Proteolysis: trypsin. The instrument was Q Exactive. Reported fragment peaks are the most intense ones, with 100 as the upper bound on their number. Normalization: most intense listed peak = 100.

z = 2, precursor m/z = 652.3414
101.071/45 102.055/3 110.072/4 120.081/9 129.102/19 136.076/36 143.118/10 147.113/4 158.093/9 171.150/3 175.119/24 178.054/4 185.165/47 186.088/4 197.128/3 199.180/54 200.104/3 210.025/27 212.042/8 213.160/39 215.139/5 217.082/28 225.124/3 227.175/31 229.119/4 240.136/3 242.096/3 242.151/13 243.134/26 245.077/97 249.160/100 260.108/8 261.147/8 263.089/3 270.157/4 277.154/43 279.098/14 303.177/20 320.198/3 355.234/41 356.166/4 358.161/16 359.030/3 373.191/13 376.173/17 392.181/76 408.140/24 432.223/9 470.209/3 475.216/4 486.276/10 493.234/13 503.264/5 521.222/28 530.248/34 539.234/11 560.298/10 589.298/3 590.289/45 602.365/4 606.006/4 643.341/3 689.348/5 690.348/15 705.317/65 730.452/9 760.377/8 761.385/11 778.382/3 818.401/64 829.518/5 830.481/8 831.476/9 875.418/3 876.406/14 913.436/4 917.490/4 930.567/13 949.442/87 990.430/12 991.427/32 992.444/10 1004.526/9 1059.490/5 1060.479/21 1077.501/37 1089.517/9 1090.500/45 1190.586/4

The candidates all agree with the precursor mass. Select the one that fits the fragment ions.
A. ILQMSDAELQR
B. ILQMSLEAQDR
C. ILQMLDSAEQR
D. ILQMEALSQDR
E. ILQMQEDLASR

It is C, ILQMLDSAEQR. How many b and y ions does each candidate match? 10 for A, 9 for B, 12 for C, 10 for D and 10 for E.

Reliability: 90%
Fragment matches:
ion	m/z
imm. Q	101.071
imm. E	102.055
y(1)-NH3	158.093
y(1)	175.119
a(2)	199.180
b(2)	227.175
y(2)	303.177
b(3)	355.234
internal-LQM	373.191
y(3)	432.223
b(4)	486.276
y(9)-H2O^2	530.248
y(5)	590.289
y(6)	705.317
y(7)	818.401
y(8)	949.442
y(9)-H2O	1059.490
y(9)-NH3	1060.479
y(9)	1077.501
y(10)	1190.586